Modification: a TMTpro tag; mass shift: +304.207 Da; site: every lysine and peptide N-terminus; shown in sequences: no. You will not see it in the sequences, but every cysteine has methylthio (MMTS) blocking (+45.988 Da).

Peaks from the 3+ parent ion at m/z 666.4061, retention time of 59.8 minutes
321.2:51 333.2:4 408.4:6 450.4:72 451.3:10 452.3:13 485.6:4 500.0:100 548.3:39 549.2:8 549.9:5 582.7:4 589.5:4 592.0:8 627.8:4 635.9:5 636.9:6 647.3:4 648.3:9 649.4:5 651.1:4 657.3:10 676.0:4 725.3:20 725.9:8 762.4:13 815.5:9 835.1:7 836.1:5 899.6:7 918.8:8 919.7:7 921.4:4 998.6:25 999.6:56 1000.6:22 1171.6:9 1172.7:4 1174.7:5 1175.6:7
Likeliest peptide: SVASIHVPSPAVPK
Posterior probability: 0.99
Competing matches: none found
Mods: only the fixed ones
Elemental formula: C79[13C]14H155N19[15N]4O24
Calculated monoisotopic mass: 1996.1966 Da
Precursor error: -0.1 ppm
Explained intensity: 71%
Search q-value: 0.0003
Precursor neutral mass: 1996.196 Da
Order not fixed by the main ion series: S1-I5, P10-A11
Annotated peaks:
b(7)^2 500.0
b(6)^2 or y(10)^3 450.4
y(7) 999.6
y(2) 548.3
b(7) 998.6
y(7) isotope 1000.6
b(12)^2 725.3
b(5) 762.4
y(6)^2 452.3
y(1) 451.3
y(5) 815.5
b(9)^2 592.0
y(2) isotope 549.2
b(6) 899.6
y(5)^2 408.4
y(8)^2 549.9
y(3) 647.3
b(11)^2 676.0

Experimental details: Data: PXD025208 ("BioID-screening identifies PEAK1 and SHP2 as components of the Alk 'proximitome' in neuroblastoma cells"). The sample comes from Homo sapiens. Recorded for this sample: strain: neuroblastoma cell line expressing inducible ALK-BirA*; material: cells; extract: streptavidin pull-down of biotinylated proteins. Proteolysis: trypsin. Fragmentation: CID; instrument: Orbitrap Fusion Lumos. Fragment tolerance: 0.5 m/z.